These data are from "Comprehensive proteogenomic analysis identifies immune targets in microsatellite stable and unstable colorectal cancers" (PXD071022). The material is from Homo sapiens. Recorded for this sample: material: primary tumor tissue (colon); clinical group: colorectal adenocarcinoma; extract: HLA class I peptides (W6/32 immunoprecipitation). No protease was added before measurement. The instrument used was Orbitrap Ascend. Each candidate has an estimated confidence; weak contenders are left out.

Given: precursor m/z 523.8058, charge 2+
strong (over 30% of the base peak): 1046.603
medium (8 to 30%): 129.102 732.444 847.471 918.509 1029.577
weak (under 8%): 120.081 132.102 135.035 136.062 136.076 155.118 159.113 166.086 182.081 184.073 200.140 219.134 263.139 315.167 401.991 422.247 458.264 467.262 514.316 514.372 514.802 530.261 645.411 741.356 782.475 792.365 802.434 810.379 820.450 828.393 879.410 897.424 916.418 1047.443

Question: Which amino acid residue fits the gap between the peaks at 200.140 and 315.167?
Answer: Peak-to-peak difference 115.027; matches aspartate (D), residue mass 115.027.

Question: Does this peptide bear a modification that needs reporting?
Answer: None.

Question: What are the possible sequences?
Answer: KADSMIRLL
P(correct): 99%

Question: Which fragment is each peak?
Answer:
132.102,y1
200.140,b2
315.167,b3
514.316,internal MIRL
514.372,y4
514.802,p-H2O(2+)
645.411,y5
732.444,y6
847.471,y7
918.509,y8
1046.603,p

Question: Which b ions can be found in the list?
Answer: b2 and b3.

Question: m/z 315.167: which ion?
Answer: The identity of the m/z 315.167 peak is b3: the first 3 residues (KAD), charge 1+.

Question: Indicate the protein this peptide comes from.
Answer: Plectin (PLEC, Q15149), residues 581 to 589.

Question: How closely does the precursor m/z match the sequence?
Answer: The calculated m/z is 523.8050, so the error is +1.6 ppm.